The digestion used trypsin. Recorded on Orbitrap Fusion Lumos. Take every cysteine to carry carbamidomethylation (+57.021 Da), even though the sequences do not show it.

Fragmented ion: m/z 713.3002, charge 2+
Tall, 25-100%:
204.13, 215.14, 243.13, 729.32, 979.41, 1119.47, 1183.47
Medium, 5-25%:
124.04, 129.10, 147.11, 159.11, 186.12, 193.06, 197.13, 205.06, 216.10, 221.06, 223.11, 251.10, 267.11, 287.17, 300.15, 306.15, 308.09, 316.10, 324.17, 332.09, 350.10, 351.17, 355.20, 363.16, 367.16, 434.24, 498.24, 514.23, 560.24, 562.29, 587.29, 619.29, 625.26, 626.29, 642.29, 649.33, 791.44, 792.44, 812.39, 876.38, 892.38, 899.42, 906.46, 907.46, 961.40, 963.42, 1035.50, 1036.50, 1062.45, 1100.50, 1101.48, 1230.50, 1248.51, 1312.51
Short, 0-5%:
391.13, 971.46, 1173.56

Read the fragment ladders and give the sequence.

From precursor m/z 713.3002 and charge 2+, the neutral mass comes to 1424.586 Da.

Here is the y series, read from the C-terminus and starting from water plus a proton (19.018):
y1 147.11: +128.09 = K
y2 204.13: +57.02 = G
y3 367.16: +163.03 = M(+31.99)
y4 514.23: +147.07 = F
y5 642.29: +128.06 = Q
y6 729.32: +87.03 = S
y7 892.38: +163.06 = Y
y8 979.41: +87.03 = S
y10 1183.47: +204.06 = maybe G + M(+15.99); order not shown
y11 1312.51: +129.04 = E
Beyond the last y ion, up to the whole peptide (MH+): 113.08 = L/I

b series | from N-terminus | start H+ (1.007):
b2 243.13: +242.12 = maybe E + L/I, or K + N; order not shown
b3 300.15: +57.02 = G

b 300.15 plus y 979.41 differs from the neutral mass plus two protons by 147.04 = M(+15.99)

LEGM(+15.99)SYSQFM(+31.99)GK is the matched peptide, and its calculated mass is 1424.595 Da. These steps cannot tell L from I.

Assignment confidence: probable
Peak identities: 147.11 = y_1 | 204.13 = y_2 | 367.16 = y_3 | 514.23 = y_4 | 642.29 = y_5 | 729.32 = y_6 | 892.38 = y_7 | 979.41 = y_8 | 1183.47 = y_10 | 1312.51 = y_11 | 243.13 = b_2 | 300.15 = b_3 | 129.10 = y_1-H2O | 186.12 = y_2-H2O | 625.26 = y_5-NH3 | 961.40 = y_8-H2O | 1062.45 = y_9-CH4SO | 1119.47 = y_10-CH4SO | 1248.51 = y_11-CH4SO | 215.14 = a_2 | 193.06 = internal M(+31.99)G-CO | 205.06 = internal GM(+15.99) | 216.10 = internal SQ | 221.06 = internal M(+31.99)G | 223.11 = internal SY-CO | 251.10 = internal SY | 363.16 = internal SQF